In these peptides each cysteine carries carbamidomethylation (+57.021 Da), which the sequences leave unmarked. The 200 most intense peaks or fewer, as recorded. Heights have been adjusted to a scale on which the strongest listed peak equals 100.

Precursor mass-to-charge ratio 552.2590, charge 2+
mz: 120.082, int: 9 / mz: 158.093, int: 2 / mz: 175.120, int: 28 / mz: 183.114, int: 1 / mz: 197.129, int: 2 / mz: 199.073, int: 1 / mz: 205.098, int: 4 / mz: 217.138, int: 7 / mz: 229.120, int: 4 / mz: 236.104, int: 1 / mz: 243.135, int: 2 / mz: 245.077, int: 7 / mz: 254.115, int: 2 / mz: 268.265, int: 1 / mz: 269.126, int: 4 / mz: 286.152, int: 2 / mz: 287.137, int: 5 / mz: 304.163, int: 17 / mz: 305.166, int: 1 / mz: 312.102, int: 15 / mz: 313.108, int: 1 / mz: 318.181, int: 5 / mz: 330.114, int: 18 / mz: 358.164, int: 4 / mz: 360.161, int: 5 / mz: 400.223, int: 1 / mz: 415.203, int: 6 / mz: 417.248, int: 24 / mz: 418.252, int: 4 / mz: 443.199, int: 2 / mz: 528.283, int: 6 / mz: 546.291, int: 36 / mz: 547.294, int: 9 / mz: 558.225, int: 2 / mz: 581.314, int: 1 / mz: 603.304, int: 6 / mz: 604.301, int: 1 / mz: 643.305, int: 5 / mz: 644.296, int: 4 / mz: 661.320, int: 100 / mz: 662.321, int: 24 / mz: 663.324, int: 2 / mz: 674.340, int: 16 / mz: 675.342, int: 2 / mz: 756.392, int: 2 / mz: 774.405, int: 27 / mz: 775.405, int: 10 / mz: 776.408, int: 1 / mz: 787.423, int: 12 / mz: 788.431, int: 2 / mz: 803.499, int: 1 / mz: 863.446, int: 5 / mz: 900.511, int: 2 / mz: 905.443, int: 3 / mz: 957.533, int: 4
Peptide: (pyro)-QSMLDEIER
How sure: confident, 99%
Close rivals: none in contention
Formula: C45H74N12O18S
Explained intensity: 81%
Backbone bonds with an ion: 7 of 8
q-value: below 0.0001
Residues whose order the peaks leave open: Q1-S2
Explained peaks:
ion	m/z
y1-NH3	158.09
y1	175.12
b2	199.07
internal LD	229.12
internal EI	243.14
internal DE	245.08
y2-H2O	286.15
y2-NH3	287.14
y2	304.16
y2 isotope	305.17
b3-H2O	312.10
b3-H2O isotope	313.11
b3	330.11
internal LDE	358.16
internal MLD	360.16
y3-NH3	400.22
a4	415.20
y3	417.25
y3 isotope	418.25
b4	443.20
y4-H2O	528.28
y4	546.29
y4 isotope	547.29
b5	558.23
y5-H2O	643.31
y5-NH3	644.30
y5	661.32
y5 isotope	662.32
y5 2nd isotope	663.32
y6-H2O	756.39
y6	774.41
y6 isotope	775.41
y6 2nd isotope	776.41
y7	905.44

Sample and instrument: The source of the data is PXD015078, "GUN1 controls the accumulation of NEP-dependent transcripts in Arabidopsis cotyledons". Organism of origin: Arabidopsis thaliana. The proteins were cleaved with trypsin. MS instrument: Q Exactive.